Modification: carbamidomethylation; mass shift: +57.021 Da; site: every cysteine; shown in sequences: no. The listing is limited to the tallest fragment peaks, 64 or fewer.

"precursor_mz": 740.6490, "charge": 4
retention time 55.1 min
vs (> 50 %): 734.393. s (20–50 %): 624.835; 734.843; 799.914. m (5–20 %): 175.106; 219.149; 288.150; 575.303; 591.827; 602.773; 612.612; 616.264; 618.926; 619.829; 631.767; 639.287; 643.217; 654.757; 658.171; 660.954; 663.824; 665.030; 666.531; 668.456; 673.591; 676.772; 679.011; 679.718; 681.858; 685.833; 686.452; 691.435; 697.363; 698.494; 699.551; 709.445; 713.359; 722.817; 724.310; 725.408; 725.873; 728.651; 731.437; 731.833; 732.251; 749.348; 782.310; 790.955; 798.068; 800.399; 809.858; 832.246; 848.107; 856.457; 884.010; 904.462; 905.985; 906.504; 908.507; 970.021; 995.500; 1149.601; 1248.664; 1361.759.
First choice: SSIIQQHNLQVIMPSTPANTFHALRR
Estimated probability: 0.90
Theoretical neutral mass: 2958.5610 Da
Precursor error: +2.0 ppm
Intensity explained: 36%
Bonds covered: 7 of 25
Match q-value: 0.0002
From protein: 2-oxoglutarate dehydrogenase, mitochondrial (TGME49_244200, S8F732)
Location: 891-916
Organism: Toxoplasma gondii
Marked peaks:
y10++	591.827
y13++	734.393
y14++	799.914
y15++	856.457
y16++	905.985
y17++	970.021
b3	288.150
b10	1149.601
b10++	575.303
b11	1248.664
b11++	624.835
b12	1361.759
y13-NH3++	725.873

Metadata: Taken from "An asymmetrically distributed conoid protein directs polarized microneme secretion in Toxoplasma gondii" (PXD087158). Sample origin: Toxoplasma gondii ME49. Experimental condition: extract: streptavidin enrichment of biotinylated proteins, in-gel tryptic digest. Proteins were digested with trypsin.